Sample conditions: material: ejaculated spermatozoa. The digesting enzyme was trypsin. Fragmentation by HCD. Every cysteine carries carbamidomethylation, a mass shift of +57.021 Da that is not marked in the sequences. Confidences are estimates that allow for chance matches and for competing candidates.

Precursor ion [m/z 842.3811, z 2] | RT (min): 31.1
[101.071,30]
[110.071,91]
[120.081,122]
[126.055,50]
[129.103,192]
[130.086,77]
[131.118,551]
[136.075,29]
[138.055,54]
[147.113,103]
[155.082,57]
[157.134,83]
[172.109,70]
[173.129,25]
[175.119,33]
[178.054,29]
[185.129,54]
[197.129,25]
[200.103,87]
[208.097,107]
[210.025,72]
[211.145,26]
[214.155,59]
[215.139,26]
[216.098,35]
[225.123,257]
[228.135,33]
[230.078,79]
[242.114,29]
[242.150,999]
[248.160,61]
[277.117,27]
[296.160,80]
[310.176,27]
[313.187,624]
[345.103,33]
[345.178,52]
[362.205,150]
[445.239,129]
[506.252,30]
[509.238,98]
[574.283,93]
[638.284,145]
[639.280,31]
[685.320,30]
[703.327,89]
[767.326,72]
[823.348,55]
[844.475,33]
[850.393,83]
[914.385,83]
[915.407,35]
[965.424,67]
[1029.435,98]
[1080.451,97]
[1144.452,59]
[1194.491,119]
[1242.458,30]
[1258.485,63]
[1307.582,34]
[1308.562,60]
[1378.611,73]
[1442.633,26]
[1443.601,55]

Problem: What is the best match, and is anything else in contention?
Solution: LQALNDDFEEM[Oxidation]NTK
Certainty: 99%
Lower-ranked matches: none in contention

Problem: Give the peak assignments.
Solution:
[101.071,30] Q immonium
[110.071,91] none
[120.081,122] F immonium
[126.055,50] none
[129.103,192] y(1)-18
[130.086,77] y(1)-17
[131.118,551] none
[136.075,29] none
[138.055,54] none
[147.113,103] y(1)
[155.082,57] none
[157.134,83] AL-28 internal
[172.109,70] QA-28 internal
[173.129,25] none
[175.119,33] none
[178.054,29] none
[185.129,54] AL internal
[197.129,25] none
[200.103,87] QA internal
[208.097,107] none
[210.025,72] none
[211.145,26] none
[214.155,59] a(2)
[215.139,26] none
[216.098,35] NT internal
[225.123,257] b(2)-17
[228.135,33] LN internal
[230.078,79] ND internal
[242.114,29] none
[242.150,999] b(2)
[248.160,61] y(2)
[277.117,27] FE internal
[296.160,80] b(3)-17
[310.176,27] none
[313.187,624] b(3)
[345.103,33] NDD internal
[345.178,52] y(3)-17
[362.205,150] y(3)
[445.239,129] y(4)-64
[506.252,30] none
[509.238,98] y(4)
[574.283,93] y(5)-64
[638.284,145] y(5)
[639.280,31] none
[685.320,30] none
[703.327,89] y(6)-64
[767.326,72] y(6)
[823.348,55] none
[844.475,33] none
[850.393,83] y(7)-64
[914.385,83] y(7)
[915.407,35] none
[965.424,67] y(8)-64
[1029.435,98] y(8)
[1080.451,97] y(9)-64
[1144.452,59] y(9)
[1194.491,119] y(10)-64
[1242.458,30] none
[1258.485,63] y(10)
[1307.582,34] y(11)-64
[1308.562,60] none
[1378.611,73] y(12)-64
[1442.633,26] y(12)
[1443.601,55] none

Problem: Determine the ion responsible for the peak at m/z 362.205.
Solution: The peak at m/z 362.205 comes from y(3), that is, the last 3 residues (NTK), charge 1+.

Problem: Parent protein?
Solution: Dynein axonemal heavy chain 3 (DNAH3, Q8TD57), residues 2936 to 2949.

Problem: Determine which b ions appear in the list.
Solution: b2 and b3.